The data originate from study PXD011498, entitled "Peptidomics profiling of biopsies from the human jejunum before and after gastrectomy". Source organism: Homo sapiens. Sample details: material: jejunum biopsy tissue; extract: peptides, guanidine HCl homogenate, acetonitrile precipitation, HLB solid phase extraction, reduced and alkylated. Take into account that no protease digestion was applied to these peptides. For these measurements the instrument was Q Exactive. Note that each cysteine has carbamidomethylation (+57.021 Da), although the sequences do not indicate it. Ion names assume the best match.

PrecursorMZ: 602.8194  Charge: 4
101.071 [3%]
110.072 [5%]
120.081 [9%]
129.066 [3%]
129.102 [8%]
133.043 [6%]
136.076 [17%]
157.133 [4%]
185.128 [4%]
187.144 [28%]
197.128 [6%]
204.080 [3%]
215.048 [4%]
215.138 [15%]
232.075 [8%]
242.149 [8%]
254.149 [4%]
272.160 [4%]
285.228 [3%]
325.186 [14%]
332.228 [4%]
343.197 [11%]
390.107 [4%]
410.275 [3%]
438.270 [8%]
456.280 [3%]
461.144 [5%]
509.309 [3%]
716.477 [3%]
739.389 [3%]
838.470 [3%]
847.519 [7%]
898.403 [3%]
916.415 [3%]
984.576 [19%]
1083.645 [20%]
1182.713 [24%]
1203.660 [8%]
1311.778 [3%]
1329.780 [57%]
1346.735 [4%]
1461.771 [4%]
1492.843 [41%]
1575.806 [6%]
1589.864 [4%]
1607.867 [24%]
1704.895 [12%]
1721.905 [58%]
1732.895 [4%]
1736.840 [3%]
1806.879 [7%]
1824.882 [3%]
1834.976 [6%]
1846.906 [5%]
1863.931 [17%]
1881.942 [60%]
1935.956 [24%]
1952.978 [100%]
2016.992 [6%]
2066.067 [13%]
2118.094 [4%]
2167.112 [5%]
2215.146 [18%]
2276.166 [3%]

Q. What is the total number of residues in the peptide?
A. It has 21 residues.

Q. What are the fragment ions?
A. 332.228 is y3 +GKK | 716.477 is y6 +KQK | 847.519 is y7 +M | 984.576 is y8 +H | 1083.645 is y9 +V | 1182.713 is y10 +V | 1329.780 is y11 +F | 1492.843 is y12 +Y | 1607.867 is y13 +D | 1721.905 is y14 +N | 1881.942 is y15 +C | 1952.978 is y16 +A | 2066.067 is y17 +I | 2167.112 is y18 +T | 129.066 is b2 +AG | 242.149 is b3 +L | 343.197 is b4 +T | 456.280 is b5 +I | 916.415 is b9 | 129.102 is y1-H2O | 1589.864 is y13-H2O | 1704.895 is y14-NH3 | 1863.931 is y15-H2O | 1935.956 is y16-NH3 | 325.186 is b4-H2O | 438.270 is b5-H2O | 509.309 is b6-H2O | 898.403 is b9-H2O | 101.071 is a2 | 157.133 is IA-CO internal | 185.128 is IA internal | 187.144 is LT-CO internal | 197.128 is LT-H2O internal | 204.080 is AC-CO internal | 215.138 is LT internal | 232.075 is AC internal | 254.149 is GLT-H2O internal | 272.160 is GLT internal | 390.107 is CND internal | 461.144 is ACND internal | 110.072 is immonium H | 120.081 is immonium F | 133.043 is immonium C(cam) | 136.076 is immonium Y

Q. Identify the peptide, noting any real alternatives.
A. AGLTIACNDYFVVHMKQKGKK (99%)

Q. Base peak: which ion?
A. The ion at m/z 1952.978 is y16, corresponding to the last 16 residues (ACNDYFVVHMKQKGKK), charge 1+.